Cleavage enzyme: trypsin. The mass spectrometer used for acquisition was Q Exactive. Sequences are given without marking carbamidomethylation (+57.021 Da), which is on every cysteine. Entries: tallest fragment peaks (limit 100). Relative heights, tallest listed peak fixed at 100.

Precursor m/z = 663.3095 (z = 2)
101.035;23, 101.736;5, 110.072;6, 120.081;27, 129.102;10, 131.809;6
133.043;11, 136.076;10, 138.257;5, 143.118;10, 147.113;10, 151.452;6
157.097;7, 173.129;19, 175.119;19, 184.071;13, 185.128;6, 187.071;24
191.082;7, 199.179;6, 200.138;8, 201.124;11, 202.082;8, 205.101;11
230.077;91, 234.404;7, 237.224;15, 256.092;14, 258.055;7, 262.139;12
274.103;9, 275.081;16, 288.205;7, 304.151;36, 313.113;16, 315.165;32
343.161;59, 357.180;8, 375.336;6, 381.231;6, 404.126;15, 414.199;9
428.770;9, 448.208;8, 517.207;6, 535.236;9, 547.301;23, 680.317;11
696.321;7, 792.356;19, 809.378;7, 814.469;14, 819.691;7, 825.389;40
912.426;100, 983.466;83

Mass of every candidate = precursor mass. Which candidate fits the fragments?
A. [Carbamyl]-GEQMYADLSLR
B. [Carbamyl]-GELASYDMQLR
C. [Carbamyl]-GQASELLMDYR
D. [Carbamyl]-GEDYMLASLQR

[Carbamyl]-GELASYDMQLR, option B. Number of matched b and y ions: 4 for A, 10 for B, 2 for C and 3 for D.

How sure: good
Assignments:
mz,ion
101.035,b1
136.076,imm. Y
175.119,y1
185.128,internal LA
202.082,a2
230.077,b2
288.205,y2
315.165,a3
343.161,b3
414.199,b4
448.208,y7-17^2+
547.301,y4
825.389,y6
912.426,y7
983.466,y8